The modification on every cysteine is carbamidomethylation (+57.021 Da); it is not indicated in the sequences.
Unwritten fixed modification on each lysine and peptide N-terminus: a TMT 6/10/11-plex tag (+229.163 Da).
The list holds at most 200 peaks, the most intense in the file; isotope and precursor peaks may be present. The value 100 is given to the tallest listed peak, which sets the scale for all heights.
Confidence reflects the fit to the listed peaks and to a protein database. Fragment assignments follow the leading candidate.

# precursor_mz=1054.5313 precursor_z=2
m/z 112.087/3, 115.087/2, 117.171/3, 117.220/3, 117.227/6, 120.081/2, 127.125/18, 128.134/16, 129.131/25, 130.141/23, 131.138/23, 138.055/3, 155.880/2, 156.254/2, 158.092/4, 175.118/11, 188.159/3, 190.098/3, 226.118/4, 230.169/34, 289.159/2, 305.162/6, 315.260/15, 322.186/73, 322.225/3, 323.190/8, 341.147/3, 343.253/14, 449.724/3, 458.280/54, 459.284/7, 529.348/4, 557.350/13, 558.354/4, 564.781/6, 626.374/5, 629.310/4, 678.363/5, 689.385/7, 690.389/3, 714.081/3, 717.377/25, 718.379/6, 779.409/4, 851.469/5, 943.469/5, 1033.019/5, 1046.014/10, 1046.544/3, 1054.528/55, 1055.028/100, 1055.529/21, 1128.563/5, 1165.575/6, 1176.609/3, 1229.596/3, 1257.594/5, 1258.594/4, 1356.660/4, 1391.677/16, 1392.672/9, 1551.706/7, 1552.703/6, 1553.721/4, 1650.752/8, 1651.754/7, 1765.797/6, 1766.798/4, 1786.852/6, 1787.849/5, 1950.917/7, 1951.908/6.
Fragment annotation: {"175.118": "y1", "322.186": "y2", "1165.575": "y10", "1391.677": "y12", "1551.706": "y13", "1765.797": "y15", "343.253": "b1", "458.280": "b2", "557.350": "b3", "717.377": "b4", "943.469": "b6", "1257.594": "b9", "1356.660": "b10", "1786.852": "b14", "158.092": "y1-NH3", "305.162": "y2-NH3", "315.260": "a1", "529.348": "a3", "689.385": "a4", "1229.596": "a9", "1046.014": "prec-NH3²⁺", "1054.528": "prec²⁺", "341.147": "int. PEN", "112.087": "immonium R-NH3", "120.081": "immonium F", "230.169": "whole tag", "127.125": "reporter ion", "128.134": "reporter ion", "129.131": "reporter ion", "130.141": "reporter ion", "131.138": "reporter ion", "323.190": "y2 isotope", "459.284": "b2 isotope", "558.354": "b3 isotope", "690.389": "a4 isotope", "718.379": "b4 isotope", "1055.028": "prec²⁺ isotope", "1055.529": "prec²⁺ 2nd isotope", "1258.594": "b9 isotope", "1392.672": "y12 isotope", "1552.703": "y13 isotope", "1766.798": "y15 isotope", "1787.849": "b14 isotope"}
Shortlist:
1. IDVCPENAEVTLTDFR: 0.99
Precursor error: +1.0 ppm; Intensity explained: 85%; Backbone bonds with an ion: 9 of 15; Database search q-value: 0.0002; Source protein: Cartilage oligomeric matrix protein (COMP, A0A8V1AFJ0); Taxon: Gallus gallus; Order taken from the database: P5-E6, N7-E9, T11-D14

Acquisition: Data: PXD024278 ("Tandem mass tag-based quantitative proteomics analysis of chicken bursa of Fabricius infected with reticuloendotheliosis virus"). Material from Gallus gallus was analysed. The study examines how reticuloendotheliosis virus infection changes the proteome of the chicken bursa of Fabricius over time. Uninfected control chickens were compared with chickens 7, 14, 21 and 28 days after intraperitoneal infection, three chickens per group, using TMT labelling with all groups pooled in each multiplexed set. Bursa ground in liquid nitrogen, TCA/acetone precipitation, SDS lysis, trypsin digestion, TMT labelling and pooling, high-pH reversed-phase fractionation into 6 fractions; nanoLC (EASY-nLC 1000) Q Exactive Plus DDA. Digestion: trypsin. Spectra were recorded on Q Exactive Plus using HCD fragmentation.